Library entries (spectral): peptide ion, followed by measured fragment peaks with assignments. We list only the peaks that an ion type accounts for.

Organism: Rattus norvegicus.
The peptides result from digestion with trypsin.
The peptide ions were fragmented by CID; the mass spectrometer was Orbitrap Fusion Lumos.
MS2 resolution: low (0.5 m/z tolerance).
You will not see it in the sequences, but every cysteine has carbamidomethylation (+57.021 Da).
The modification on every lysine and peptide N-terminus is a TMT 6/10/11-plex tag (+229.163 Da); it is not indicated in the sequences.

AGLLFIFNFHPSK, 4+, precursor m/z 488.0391
<peaks>
(366.32,125) "b5++"
(406.98,247) "y8+++"
(422.85,342) "b6++"
(456.02,369) "y9+++"
(471.28,151) "b3"
(472.25,17) "b3 13C"
(479.87,186) "y6++"
(553.44,999) "y7++ or b8++"
(584.32,273) "b4"
(585.27,52) "b4 13C"
(609.74,299) "y8++"
(683.51,218) "y9++"
(731.42,305) "b5"
(732.40,71) "b5 13C"
</peaks>
Confidence: 99%

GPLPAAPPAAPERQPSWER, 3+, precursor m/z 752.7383
<peaks>
(469.35,245) "a3"
(472.21,94) "y3-H2O"
(479.82,335) "y7++"
(497.35,209) "b3"
(664.03,130) "y11++"
(665.30,319) "b5"
(666.42,63) "b5 13C"
(674.22,248) "y5"
(675.27,133) "y5 13C"
(712.29,153) "y12++"
(736.44,776) "b6"
(737.26,91) "b6 13C"
(796.55,118) "y14++"
(880.49,999) "y16++"
(958.54,81) "y7"
(985.71,681) "y18++"
(1032.60,88) "b18-H2O++"
(1041.60,723) "b18++"
(1072.50,90) "b10"
(1167.55,255) "y9-NH3"
(1298.70,179) "b12"
</peaks>
Confidence: 99%

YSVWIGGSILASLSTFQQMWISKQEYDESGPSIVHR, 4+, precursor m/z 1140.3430
<peaks>
(496.97,83) "b7++"
(579.32,108) "b3"
(596.80,74) "b9++"
(653.60,230) "b10++"
(765.46,317) "y7 or b4"
(852.48,72) "y8"
(878.53,225) "b5"
(879.54,98) "b5 13C"
(937.74,104) "y14++"
(981.60,401) "y9"
(982.63,98) "y9 13C"
(1037.83,172) "y16++"
(1061.63,374) "b8-H2O or y25+++"
(1079.61,196) "b8"
(1080.63,97) "b8 13C"
(1085.44,144) "y26+++"
(1096.50,78) "y10"
(1123.02,73) "y27+++"
(1130.76,107) "y17++"
(1174.71,92) "b9-H2O"
(1192.69,142) "b9"
(1193.69,104) "b9 13C"
(1196.15,104) "y18++"
(1305.80,106) "b10"
(1306.84,98) "b10 13C"
(1324.49,303) "y20++"
(1376.78,111) "b11"
(1377.83,93) "b11 13C"
(1398.07,358) "y21++"
(1448.61,419) "y22++"
(1492.11,999) "y23++"
(1548.65,220) "y24++"
(1592.10,338) "y25++"
(1627.62,285) "y26++"
(1684.18,149) "y27++"
</peaks>
Confidence: 99%

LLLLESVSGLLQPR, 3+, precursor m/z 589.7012
<peaks>
(272.15,264) "y2"
(385.68,22) "y7++"
(400.23,314) "y3"
(401.24,36) "y3 13C"
(490.40,409) "b7-H2O++"
(499.37,188) "b7++"
(513.33,222) "y4"
(514.33,31) "y4 13C"
(542.80,210) "b8++"
(562.32,234) "b9-H2O++"
(571.43,156) "b9++"
(626.38,67) "y5"
(627.33,29) "y5 13C"
(627.99,702) "b10++"
(682.53,41) "b4"
(683.39,214) "y6"
(684.56,999) "b11++"
(748.63,87) "b12++"
(770.41,238) "y7"
(771.42,52) "y7 13C"
(811.50,43) "b5"
(880.52,72) "b6-H2O"
(898.56,35) "b6"
(997.65,35) "b7"
</peaks>
Confidence: 99%

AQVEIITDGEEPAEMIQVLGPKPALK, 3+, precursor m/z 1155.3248
<peaks>
(376.28,121) "y1"
(429.29,129) "b2"
(556.43,92) "y6++"
(585.03,350) "y7++"
(641.54,98) "y8++"
(657.45,570) "y4"
(691.07,121) "y9++"
(770.42,279) "b5"
(883.58,448) "b6"
(984.55,220) "b7"
(1025.78,525) "y15++"
(1090.10,252) "y16++"
(1092.09,336) "b18++"
(1099.68,827) "b8"
(1100.68,213) "b8 13C"
(1111.76,497) "y6"
(1112.56,191) "y6 13C"
(1168.78,839) "y7"
(1169.85,159) "y7 13C"
(1183.24,742) "y18++"
(1240.64,107) "y19++"
(1281.89,529) "y8"
(1282.77,122) "y8 13C"
(1285.82,388) "b10"
(1291.21,251) "y20++"
(1347.97,264) "y21++"
(1380.93,195) "y9"
(1396.64,114) "b11-H2O"
(1404.32,299) "y22++ or b22++"
(1414.78,999) "b11"
(1415.81,235) "b11 13C"
(1468.93,113) "y23++"
(1508.95,214) "y10"
(1545.07,209) "b25++"
(1582.75,90) "b13 or y25++"
(1711.89,117) "b14"
</peaks>
Confidence: 99%